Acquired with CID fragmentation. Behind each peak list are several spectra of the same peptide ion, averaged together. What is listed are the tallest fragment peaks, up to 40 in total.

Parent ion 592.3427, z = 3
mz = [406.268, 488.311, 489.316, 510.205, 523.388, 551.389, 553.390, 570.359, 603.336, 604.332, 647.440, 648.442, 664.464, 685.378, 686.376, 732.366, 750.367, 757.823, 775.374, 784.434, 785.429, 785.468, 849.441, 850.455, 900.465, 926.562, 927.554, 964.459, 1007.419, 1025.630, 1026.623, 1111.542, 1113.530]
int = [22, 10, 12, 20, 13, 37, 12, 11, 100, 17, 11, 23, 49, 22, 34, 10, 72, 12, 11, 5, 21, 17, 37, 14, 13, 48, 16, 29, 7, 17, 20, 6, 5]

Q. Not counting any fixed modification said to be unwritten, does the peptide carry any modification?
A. Yes, the peptide has oxidation on M10.

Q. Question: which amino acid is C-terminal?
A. Arginine [R].

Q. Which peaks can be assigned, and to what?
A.
m/z 488.311: y4
m/z 603.336: y5 +D
m/z 750.367: y6 +M[Oxidation]
m/z 849.441: y7 +V
m/z 964.459: y8 +D
m/z 1111.542: y9 +F
m/z 551.389: b5
m/z 664.464: b6 +L
m/z 406.268: b7 2+ +F
m/z 926.562: b8 +D
m/z 1025.630: b9 +V
m/z 686.376: y6-CH4SO
m/z 732.366: y6-H2O
m/z 785.429: y7-CH4SO
m/z 900.465: y8-CH4SO
m/z 647.440: b6-NH3
m/z 523.388: a5
m/z 570.359: PVLLF internal
m/z 685.378: PVLLFD internal
m/z 604.332: y5 13C
m/z 850.455: y7 13C
m/z 927.554: b8 13C
m/z 1026.623: b9 13C

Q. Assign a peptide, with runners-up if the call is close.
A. KLPVLLFDVM[Oxidation]DTLVR
ID confidence: very strong